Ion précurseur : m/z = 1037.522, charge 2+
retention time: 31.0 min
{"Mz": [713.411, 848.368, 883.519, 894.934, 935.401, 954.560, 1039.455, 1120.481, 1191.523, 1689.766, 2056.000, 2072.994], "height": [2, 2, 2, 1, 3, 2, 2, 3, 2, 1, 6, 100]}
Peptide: ATLVNLTGLAGQSNATGDDQK (prob. 90%)
Elemental formula: C85H144N26O34 | Bond coverage: 6 of 20 | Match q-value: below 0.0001 | Protein: Fructose-1,6-bisphosphatase (PDIGIT_LOCUS3699, A0A9W4U959) | Residues: 62-82 | Order taken from the database: A1-L3, V4-T7, G8-L9, G11-Q12, N14-K21
Peak labels:
848.368,y8+
935.401,y9+
1120.481,y11+
1191.523,y12+
894.934,y18++
713.411,b7+
883.519,b9+
954.560,b10+

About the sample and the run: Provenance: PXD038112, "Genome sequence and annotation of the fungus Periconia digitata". Organism of origin: Periconia digitata. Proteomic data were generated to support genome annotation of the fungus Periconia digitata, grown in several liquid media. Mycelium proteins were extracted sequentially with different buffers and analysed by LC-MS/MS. Conditions of this sample: strain: Y3 (CNCM I-4278); material: mycelium. The digestion used trypsin. Instrument used: timsTOF Pro.